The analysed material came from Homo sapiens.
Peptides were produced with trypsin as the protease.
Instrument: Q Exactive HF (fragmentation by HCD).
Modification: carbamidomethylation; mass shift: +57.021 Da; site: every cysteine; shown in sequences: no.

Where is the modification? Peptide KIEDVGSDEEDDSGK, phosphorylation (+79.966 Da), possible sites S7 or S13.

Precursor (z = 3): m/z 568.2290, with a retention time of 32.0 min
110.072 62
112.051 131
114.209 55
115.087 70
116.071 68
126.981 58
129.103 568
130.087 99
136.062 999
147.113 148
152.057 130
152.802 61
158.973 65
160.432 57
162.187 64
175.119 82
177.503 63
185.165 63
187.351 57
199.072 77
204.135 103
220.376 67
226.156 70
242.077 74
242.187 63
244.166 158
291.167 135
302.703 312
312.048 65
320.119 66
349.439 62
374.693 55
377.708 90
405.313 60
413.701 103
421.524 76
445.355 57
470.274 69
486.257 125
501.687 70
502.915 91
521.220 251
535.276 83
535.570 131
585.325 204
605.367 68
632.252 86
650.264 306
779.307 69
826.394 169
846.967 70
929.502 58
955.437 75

y3 at 291.167, y5 at 521.220 and y6 at 650.264 will fit S7 but will not fit S13. So it is S7: KIEDVGS[Phospho]DEEDDSGK.

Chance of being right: 99%
Assigned peaks: y1-H2O (129.103), y1-NH3 (130.087), y1 (147.113), y2 (204.135), b2 (242.187), y3 (291.167), b8-H3PO4^2 (413.701), b4 (486.257), y5 (521.220), precursor-H3PO4^3 (535.570), b5 (585.325), y6-H2O (632.252), y6 (650.264), y7 (779.307), b8-H3PO4 (826.394), b9-H3PO4 (955.437)